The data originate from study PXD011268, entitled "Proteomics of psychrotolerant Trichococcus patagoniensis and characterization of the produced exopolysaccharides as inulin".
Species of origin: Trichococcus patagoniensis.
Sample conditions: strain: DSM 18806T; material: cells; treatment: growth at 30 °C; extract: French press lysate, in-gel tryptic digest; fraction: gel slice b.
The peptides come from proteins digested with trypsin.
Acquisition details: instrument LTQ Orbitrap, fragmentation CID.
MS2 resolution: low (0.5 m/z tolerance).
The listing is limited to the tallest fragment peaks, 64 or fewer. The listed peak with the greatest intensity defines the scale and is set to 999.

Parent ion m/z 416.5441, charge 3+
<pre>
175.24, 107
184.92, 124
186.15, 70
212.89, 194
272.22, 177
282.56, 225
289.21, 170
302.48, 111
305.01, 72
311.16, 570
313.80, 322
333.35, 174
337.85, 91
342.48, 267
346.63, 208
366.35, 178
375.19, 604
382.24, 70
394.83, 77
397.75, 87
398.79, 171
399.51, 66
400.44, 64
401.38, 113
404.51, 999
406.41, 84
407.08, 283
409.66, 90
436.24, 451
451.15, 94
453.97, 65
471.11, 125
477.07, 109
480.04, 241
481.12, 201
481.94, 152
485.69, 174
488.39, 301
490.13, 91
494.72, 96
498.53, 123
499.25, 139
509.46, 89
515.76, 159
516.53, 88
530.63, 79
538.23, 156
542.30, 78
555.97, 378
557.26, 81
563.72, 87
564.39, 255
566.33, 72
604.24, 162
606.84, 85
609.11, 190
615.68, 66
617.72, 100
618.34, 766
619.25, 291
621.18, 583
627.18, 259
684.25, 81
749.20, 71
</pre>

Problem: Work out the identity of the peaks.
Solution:
289.21,y2
305.01,b7-H2O²⁺
311.16,y5²⁺ or b3-H2O
313.80,b7²⁺
346.63,y6²⁺
375.19,y7²⁺
436.24,y3
499.25,b5
621.18,y5
627.18,b7
684.25,b8
749.20,y7

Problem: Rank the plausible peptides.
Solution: QTVGIGAGQM[+15.9949]NR [99%]

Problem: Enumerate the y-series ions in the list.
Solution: y2, y3, y5, y6 and y7.

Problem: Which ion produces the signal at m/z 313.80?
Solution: The peak at m/z 313.80 is assigned to b7²⁺, which represents the first 7 residues (QTVGIGA), charge 2+.